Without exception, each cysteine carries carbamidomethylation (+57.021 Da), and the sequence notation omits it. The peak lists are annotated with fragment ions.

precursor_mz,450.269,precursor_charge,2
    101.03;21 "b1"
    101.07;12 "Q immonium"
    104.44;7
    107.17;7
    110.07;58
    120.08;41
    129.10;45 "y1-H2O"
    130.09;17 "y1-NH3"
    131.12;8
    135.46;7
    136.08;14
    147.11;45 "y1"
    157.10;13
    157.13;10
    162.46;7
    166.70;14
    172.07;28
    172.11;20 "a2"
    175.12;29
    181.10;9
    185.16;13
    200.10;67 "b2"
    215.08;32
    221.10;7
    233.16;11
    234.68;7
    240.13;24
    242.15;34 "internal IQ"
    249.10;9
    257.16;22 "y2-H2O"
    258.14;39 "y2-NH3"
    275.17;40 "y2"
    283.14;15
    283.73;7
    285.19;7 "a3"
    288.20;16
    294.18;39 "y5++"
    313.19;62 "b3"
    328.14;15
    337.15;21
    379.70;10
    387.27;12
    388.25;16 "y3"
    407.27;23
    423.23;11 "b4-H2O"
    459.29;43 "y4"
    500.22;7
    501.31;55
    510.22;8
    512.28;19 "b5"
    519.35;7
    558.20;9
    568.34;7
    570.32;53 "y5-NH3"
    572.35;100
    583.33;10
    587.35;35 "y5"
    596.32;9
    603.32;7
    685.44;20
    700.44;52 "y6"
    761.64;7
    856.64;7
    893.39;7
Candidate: (+43.01)-GVIQAIQK [99%]
PTMs: carbamylation on the N-terminus
Cleavages seen: 7 of 7
Protein: Reticulon-4 (RTN4, Q9NQC3)
Location: 1059-1066
Protein's organism: Homo sapiens

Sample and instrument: The specimen is from Homo sapiens. The sample: clinical group: histologically normal; time: adult; material: heart; extract: basic reversed-phase peptide fractionation; method: basic reversed-phase fractionation, LTQ Orbitrap Velos; fraction: 05. Peptides were produced with trypsin as the protease. The experiment used HCD for fragmentation.